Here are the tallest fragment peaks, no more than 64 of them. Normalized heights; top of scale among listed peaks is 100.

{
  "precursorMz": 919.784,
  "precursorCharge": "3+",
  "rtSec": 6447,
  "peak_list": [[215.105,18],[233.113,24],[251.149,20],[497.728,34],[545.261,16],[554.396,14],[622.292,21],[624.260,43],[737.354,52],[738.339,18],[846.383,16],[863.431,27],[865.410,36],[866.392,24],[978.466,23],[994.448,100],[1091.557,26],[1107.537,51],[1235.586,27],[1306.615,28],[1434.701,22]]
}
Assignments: 215.105 [y2-H2O]; 233.113 [y2]; 251.149 [b2]; 497.728 [b8++]; 545.261 [b9-H2O++]; 624.260 [b5]; 737.354 [b6]; 865.410 [b7]; 994.448 [b8]; 1107.537 [b9]; 1235.586 [b10]; 1306.615 [b11]; 1434.701 [b12]
Peptide: LHDEEIQELQAQIQEQHVQIDVD
Reliability: high
Modifications: none
Molecular formula: C117H185N33O44
Monoisotopic mass: 2756.3253 Da
Share of listed intensity explained: 74%
Backbone bonds with an ion: 10 of 22
Protein's organism: Mus musculus
Termini: one end was not made by the enzyme
Stretches of unproven order: L1-H2, D3-E5, I13-D21, V22-D23

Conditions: Source organism: Mus musculus. The digest was prepared with trypsin. Tandem mass spectra were obtained on Orbitrap Exploris 480 by means of HCD fragmentation.